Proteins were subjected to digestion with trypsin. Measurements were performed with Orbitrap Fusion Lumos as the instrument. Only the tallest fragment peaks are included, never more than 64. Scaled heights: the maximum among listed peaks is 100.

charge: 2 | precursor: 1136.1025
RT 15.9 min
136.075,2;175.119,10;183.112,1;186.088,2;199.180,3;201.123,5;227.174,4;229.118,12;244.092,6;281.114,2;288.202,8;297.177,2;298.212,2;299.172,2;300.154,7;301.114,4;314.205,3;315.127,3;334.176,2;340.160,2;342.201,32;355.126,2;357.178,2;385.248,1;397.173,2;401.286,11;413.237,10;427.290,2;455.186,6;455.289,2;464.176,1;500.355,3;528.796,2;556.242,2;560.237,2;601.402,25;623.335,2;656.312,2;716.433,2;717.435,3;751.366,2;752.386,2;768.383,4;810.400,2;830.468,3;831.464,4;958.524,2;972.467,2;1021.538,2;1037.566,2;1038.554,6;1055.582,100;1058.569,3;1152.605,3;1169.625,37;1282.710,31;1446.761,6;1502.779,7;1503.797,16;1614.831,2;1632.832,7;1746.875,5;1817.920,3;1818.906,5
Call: LDLLANEGYLNPQNDTVILR
Estimated confidence: 0.99
Other contenders: n/a
Mods: none
Theoretical neutral mass: 2270.1907 Da
Mass error: -0.1 ppm
Backbone bonds with an ion: 15 of 19
Measured neutral mass: 2270.190 Da
Residues the ladder does not order: L1-D2, A5-E7, G8-Y9
Interpreted peaks:
136.075: immonium Y
175.119: y1
186.088: AN internal
199.180: LL-CO internal
201.123: a2
227.174: LL internal
229.118: b2
244.092: NE internal
288.202: y2
298.212: LLA internal
299.172: LAN internal
301.114: NEG internal
314.205: a3
315.127: ANE internal
334.176: GYL internal
340.160: NPQ internal
342.201: b3
401.286: y3
413.237: DLLA internal
427.290: a4
455.186: PQND internal
455.289: b4
464.176: NEGY internal
500.355: y4
601.402: y5
623.335: b6-NH3
716.433: y6
752.386: b7-NH3
830.468: y7
958.524: y8
972.467: b9-NH3
1037.566: y9-H2O
1038.554: y9-NH3
1055.582: y9
1152.605: y10-NH3
1169.625: y10
1282.710: y11
1502.779: y13